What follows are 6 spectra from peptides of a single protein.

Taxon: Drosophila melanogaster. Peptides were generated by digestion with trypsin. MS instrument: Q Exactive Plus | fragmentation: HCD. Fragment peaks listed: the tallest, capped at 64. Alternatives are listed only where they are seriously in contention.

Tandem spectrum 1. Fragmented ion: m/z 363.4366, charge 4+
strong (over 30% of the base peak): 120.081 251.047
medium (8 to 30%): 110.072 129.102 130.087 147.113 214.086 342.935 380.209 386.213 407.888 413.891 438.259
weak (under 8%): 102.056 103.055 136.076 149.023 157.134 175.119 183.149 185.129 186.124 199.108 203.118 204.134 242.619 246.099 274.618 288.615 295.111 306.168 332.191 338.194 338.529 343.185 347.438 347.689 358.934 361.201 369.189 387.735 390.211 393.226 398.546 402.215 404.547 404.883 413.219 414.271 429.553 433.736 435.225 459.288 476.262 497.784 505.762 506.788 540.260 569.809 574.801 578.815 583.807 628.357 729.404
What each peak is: 110.072 [immonium H]; 120.081 [immonium F]; 129.102 [y1-18]; 130.087 [y1-17]; 147.113 [y1]; 186.124 [y2-18]; 204.134 [y2]; 288.615 [b5^2]; 295.111 [b2]; 338.194 [y9^3]; 347.438 [prec-64^4]; 347.689 [prec-64^4 13C]; 358.934 [prec-18^4]; 361.201 [int GFR]; 386.213 [y11^3]; 387.735 [y7^2]; 414.271 [y4]; 435.225 [y12^3]; 438.259 [y8^2]; 497.784 [y9-18^2]; 506.788 [y9^2]; 569.809 [y11-18^2]; 578.815 [y11^2]
Top hit: FM(+15.99)GSHTGFRPIGK (0.99)

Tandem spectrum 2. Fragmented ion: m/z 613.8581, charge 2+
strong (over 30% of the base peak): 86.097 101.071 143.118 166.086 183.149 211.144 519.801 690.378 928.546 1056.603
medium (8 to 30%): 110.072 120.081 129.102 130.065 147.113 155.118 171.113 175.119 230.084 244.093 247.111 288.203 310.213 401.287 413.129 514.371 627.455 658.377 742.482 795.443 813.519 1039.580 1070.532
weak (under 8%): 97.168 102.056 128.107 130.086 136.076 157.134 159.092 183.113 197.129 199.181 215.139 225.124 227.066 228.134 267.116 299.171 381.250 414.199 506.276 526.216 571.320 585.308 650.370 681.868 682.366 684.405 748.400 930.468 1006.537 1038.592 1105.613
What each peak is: 86.097 [immonium L/I]; 101.071 [immonium Q]; 143.118 [a2]; 171.113 [b2]; 175.119 [y1]; 228.134 [int VQ]; 244.093 [int QD]; 288.203 [y2]; 299.171 [b3]; 401.287 [y3]; 414.199 [b4]; 514.371 [y4]; 519.801 [y9-18^2]; 627.455 [y5]; 742.482 [y6]; 813.519 [y7]; 928.546 [y8]; 1038.592 [y9-18]; 1039.580 [y9-17]; 1056.603 [y9]
Top hit: AVQDADLLLLR (0.99)

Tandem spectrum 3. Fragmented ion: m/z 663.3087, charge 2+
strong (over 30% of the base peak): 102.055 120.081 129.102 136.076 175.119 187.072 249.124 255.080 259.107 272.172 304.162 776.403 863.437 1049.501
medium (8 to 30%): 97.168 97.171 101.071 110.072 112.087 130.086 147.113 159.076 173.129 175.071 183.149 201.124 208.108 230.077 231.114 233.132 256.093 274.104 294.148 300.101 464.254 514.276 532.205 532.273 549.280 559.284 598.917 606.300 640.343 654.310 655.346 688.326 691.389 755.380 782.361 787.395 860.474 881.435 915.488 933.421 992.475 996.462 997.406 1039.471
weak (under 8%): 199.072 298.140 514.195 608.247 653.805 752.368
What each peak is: 102.055 [a1]; 112.087 [immonium R-17]; 120.081 [immonium F]; 136.076 [immonium Y]; 159.076 [int GE-28]; 173.129 [int SL-28]; 175.119 [y1]; 187.072 [int GE]; 201.124 [int SL]; 249.124 [a2]; 256.093 [int GES-18]; 259.107 [b2-18]; 272.172 [y2]; 274.104 [int GES]; 532.205 [b5-18]; 549.280 [y4]; 606.300 [y5]; 654.310 [prec-18^2]; 776.403 [y7]; 863.437 [y8]; 992.475 [y9]; 1049.501 [y10]
Top hit: EFGESLGGNYPR (0.99)

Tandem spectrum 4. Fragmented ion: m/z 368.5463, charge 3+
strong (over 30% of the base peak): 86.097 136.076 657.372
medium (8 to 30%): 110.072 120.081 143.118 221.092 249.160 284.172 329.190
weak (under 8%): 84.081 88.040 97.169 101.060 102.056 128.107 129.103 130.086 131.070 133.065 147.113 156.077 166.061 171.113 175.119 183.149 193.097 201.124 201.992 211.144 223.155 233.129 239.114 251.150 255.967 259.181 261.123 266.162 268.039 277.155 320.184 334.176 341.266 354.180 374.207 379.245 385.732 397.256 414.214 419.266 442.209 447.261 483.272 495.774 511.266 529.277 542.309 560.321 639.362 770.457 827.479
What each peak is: 84.081 [immonium K-17]; 86.097 [immonium L/I]; 110.072 [immonium H]; 129.103 [y1-18]; 130.086 [y1-17]; 136.076 [immonium Y]; 143.118 [int GL-28]; 147.113 [y1]; 171.113 [int GL]; 183.149 [int LP-28]; 193.097 [int YG-28]; 211.144 [int LP]; 221.092 [int YG]; 223.155 [int LH-28]; 233.129 [int PY-28]; 249.160 [a2]; 251.150 [int LH]; 261.123 [int PY]; 266.162 [y2-18]; 277.155 [b2]; 284.172 [y2]; 329.190 [y5^2]; 334.176 [b3]; 374.207 [int LPY]; 379.245 [y3-18]; 385.732 [y6^2]; 397.256 [y3]; 414.214 [int YLH]; 419.266 [a4]; 447.261 [b4]; 495.774 [y8^2]; 511.266 [int PYLH]; 542.309 [y4-18]; 560.321 [y4]; 657.372 [y5]; 770.457 [y6]; 827.479 [y7]
Top hit: LYGLPYLHK (0.99)

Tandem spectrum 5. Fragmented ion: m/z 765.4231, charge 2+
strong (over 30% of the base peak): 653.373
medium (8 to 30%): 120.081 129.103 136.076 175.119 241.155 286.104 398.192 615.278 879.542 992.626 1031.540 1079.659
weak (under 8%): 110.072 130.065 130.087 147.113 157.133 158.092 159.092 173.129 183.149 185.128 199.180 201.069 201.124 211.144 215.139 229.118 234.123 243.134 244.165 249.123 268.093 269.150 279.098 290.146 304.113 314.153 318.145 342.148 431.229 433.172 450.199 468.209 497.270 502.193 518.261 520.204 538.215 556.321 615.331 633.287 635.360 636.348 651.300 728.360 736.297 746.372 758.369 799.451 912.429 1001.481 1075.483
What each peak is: 120.081 [immonium F]; 158.092 [y1-17]; 173.129 [int SL-28]; 175.119 [y1]; 183.149 [int LP-28]; 201.124 [int SL]; 211.144 [int LP]; 249.123 [int TF]; 286.104 [b3-18]; 304.113 [b3]; 433.172 [b4-18]; 520.204 [b5-18]; 538.215 [b5]; 556.321 [y5]; 633.287 [b6-18]; 636.348 [y6-17]; 651.300 [b6]; 653.373 [y6]; 746.372 [b7-18]; 879.542 [y8]; 992.626 [y9]; 1079.659 [y10]
Top hit: DSTFSLILPPLNGR (0.99)

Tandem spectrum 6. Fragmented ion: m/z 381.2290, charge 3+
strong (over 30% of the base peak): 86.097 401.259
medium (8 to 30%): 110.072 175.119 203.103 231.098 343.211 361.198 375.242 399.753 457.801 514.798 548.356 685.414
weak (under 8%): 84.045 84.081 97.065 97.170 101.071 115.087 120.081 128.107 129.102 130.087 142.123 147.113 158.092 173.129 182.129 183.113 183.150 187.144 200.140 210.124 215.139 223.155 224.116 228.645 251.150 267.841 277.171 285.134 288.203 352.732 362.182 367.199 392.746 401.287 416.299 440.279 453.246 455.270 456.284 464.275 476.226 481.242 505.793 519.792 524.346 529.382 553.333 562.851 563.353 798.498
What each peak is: 84.045 [immonium E-18]; 86.097 [immonium L/I]; 110.072 [immonium H]; 120.081 [immonium F]; 158.092 [y1-17]; 175.119 [y1]; 187.144 [a2]; 203.103 [int TE-28]; 215.139 [b2]; 223.155 [int LH-28]; 231.098 [int TE]; 251.150 [int LH]; 285.134 [int HF]; 288.203 [y2]; 343.211 [y5^2]; 399.753 [y6^2]; 401.287 [y3]; 455.270 [y7-18^2]; 464.275 [y7^2]; 481.242 [int TELH]; 505.793 [y8-18^2]; 514.798 [y8^2]; 548.356 [y4]; 685.414 [y5]; 798.498 [y6]
Top hit: ITELHFLLR (0.99)

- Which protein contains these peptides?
  Exostosin-3 (botv, Q9XZ08).

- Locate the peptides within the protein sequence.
  DSTFSLILPPLNGR (478-491), ITELHFLLR (541-549), AVQDADLLLLR (550-560), FMGSHTGFRPIGK (680-692), EFGESLGGNYPR (700-711), LYGLPYLHK (734-742).

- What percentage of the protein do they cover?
  Coverage = 68/972 residues = 7%.